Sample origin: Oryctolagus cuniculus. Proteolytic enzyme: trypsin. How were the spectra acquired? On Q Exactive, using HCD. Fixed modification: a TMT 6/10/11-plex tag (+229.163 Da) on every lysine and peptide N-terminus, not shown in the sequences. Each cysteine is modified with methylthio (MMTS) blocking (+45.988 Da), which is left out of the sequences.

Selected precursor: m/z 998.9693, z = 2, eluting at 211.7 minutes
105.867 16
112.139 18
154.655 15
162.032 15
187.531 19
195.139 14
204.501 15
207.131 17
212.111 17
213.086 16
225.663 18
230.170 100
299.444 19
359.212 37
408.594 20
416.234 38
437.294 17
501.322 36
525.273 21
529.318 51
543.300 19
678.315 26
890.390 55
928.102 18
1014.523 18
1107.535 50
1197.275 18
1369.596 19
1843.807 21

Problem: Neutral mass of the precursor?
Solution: 1995.924 Da, which is the difference m/z − 1.00728 multiplied by 2.

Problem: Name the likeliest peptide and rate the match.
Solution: EGICPDPLQDECK
Probability: 0.99

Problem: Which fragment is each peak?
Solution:
213.086 int. PD
230.170 cleaved tag
359.212 b1
416.234 b2
501.322 a3
525.273 y2
529.318 b3
678.315 b4
890.390 b6
1107.535 y7